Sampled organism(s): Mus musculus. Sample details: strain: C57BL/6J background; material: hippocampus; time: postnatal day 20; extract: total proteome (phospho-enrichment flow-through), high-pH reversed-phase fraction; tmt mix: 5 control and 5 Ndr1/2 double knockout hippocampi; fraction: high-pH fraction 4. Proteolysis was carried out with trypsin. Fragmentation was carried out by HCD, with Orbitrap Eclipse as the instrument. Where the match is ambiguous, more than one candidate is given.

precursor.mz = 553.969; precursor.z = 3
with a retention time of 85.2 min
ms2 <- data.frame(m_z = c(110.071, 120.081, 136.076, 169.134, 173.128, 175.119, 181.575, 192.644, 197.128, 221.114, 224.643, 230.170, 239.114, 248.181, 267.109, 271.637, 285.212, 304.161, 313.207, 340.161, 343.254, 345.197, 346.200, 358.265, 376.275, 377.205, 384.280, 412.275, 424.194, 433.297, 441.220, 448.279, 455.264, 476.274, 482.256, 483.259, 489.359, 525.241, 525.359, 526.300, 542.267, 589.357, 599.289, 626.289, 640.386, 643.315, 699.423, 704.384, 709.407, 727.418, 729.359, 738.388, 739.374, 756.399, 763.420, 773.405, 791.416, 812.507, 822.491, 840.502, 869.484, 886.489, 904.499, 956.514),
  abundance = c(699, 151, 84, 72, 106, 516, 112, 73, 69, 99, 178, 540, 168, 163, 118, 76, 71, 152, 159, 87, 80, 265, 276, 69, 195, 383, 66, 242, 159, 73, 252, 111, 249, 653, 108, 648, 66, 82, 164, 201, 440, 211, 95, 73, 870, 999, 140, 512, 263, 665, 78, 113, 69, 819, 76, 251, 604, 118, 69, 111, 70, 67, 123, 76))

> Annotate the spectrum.
110.071 → imm(H)
175.119 → y1
221.114 → y3(2+)
230.170 → whole tag
239.114 → internal-TH
267.109 → internal-HE
271.637 → y4(2+)
304.161 → y2
340.161 → internal-TTH
377.205 → b1
412.275 → b2-CH4SO
424.194 → y3-NH3
441.220 → y3
448.279 → a2
476.274 → b2
525.241 → y4-NH3
525.359 → b3-CH4SO
542.267 → y4
589.357 → b3
626.289 → y5-NH3
640.386 → b4-CH4SO
643.315 → y5
704.384 → b4
727.418 → b5-CH4SO
738.388 → y6-H2O
739.374 → y6-NH3
756.399 → y6
763.420 → a5
773.405 → b5-H2O
791.416 → b5
840.502 → b6-CH4SO
869.484 → y7
886.489 → b6-H2O
904.499 → b6
956.514 → y8

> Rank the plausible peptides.
[TMT6plex]-M[Oxidation]VLDSILTTHER (99%)

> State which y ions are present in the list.
y1, y2, y3, y4, y5, y6, y7 and y8.

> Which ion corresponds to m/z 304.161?
m/z 304.161 = y2; the last 2 residues (ER), charge 1+.

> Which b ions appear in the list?
b1, b2, b3, b4, b5 and b6.

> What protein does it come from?
Large ribosomal subunit protein mL48 (Mrpl48, E9QPQ8), residues 143 to 154.